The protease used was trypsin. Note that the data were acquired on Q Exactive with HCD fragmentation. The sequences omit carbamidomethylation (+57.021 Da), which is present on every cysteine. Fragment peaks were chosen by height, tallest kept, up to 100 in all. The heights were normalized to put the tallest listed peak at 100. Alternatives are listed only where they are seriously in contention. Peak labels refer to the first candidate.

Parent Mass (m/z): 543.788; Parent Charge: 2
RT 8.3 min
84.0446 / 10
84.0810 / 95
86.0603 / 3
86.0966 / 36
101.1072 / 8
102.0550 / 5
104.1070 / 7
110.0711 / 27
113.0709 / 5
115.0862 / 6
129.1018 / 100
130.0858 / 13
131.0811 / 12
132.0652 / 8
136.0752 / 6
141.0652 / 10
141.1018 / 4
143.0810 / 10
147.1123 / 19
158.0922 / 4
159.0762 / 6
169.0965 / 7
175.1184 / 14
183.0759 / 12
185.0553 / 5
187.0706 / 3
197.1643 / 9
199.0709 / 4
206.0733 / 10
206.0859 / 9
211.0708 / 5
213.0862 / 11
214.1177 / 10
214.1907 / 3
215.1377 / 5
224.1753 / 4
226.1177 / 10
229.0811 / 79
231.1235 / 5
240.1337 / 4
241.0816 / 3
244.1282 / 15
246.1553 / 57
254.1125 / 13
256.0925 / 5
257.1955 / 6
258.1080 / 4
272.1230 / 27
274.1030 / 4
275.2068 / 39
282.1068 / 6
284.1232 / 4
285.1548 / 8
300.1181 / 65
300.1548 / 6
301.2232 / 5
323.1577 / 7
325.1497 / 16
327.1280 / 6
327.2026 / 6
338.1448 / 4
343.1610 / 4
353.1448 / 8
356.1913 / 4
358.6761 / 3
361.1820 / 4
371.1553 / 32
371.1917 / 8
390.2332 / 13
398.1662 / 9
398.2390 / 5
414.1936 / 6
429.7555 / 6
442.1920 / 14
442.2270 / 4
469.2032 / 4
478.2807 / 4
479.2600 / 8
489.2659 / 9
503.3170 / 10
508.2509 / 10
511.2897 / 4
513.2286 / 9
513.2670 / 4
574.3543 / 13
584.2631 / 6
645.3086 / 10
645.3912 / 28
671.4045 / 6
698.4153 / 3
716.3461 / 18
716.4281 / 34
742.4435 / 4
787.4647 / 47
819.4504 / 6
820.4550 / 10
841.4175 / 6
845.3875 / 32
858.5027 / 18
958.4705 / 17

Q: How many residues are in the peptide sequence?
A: 9 amino acid residues.

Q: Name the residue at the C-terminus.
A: R, that is, arginine.

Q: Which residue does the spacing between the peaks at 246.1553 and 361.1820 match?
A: Spacing 115.0267 -> aspartate (D), residue mass 115.0269.

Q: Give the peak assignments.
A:
84.0446	imm E-H2O
84.0810	imm K-NH3
86.0966	imm L/I
101.1072	a1
102.0550	imm E
110.0711	imm H
158.0922	y1-NH3
175.1184	y1
214.1907	a2
224.1753	b2-H2O
246.1553	y2
323.1577	y5++
358.6761	y6++
361.1820	y3
414.1936	y7-H2O++
508.2509	y4
645.3086	y5
716.3461	y6
841.4175	b7
845.3875	y7
958.4705	y8

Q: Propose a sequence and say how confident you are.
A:
1. KIEAHFDAR (confidence 0.99)

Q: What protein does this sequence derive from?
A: Titin (Ttn, A2ASS6), residues 224 to 232.

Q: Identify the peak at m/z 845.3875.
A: Identity of m/z 845.3875: y7 - the last 7 residues (EAHFDAR), charge 1+.

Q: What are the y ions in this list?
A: y1, y2, y3, y4, y5, y6, y7 and y8.